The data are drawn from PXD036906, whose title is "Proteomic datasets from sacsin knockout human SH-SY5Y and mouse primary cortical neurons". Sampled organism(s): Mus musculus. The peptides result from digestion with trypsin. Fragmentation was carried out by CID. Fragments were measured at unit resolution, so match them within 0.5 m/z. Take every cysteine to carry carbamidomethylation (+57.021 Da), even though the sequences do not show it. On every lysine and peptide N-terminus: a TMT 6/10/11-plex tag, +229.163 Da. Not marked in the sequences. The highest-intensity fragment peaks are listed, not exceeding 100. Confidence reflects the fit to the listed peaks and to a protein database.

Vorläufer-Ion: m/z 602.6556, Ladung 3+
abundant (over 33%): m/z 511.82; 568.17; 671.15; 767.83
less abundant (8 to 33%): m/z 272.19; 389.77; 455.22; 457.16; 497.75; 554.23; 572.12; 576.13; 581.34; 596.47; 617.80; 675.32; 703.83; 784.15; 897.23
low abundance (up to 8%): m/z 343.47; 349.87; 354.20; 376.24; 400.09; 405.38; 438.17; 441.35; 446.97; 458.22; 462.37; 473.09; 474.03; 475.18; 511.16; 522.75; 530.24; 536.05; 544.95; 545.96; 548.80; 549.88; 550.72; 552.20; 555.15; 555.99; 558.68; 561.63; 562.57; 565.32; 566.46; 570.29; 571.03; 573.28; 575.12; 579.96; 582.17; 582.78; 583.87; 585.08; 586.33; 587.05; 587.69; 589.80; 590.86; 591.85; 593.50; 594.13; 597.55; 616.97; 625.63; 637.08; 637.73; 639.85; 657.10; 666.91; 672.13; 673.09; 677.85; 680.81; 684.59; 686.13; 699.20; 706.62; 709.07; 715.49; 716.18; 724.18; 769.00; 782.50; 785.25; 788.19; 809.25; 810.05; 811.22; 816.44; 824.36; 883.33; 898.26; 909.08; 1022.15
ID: AHGPDAMILVDGQPR [very strong, 99%]
PTMs: only the fixed ones | Calculated monoisotopic mass: 1804.9457 Da | Matched intensity: 69% | Cleavages seen: 9 of 14 | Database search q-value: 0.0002 | Taxon: Mus musculus | Observed mass: 1804.945 Da | Residues whose order the peaks leave open: A1-A6
Matched peaks: b9++ at 568.17; b8++ at 511.82; y6 at 671.15; b13++ at 767.83; b11++ at 675.32; b7++ at 455.22; y5 at 572.12; y7 at 784.15; b10++ at 617.80; precursor-H2O+++ at 596.47; y4 at 457.16; b6++ at 389.77; y2 at 272.19; b12++ at 703.83; y8 at 897.23; y5-H2O at 554.23; y6 isotope at 672.13; y7 isotope at 785.25; y3 at 400.09; b14++ at 816.44; y4 isotope at 458.22; y5 isotope at 573.28; y8 isotope at 898.26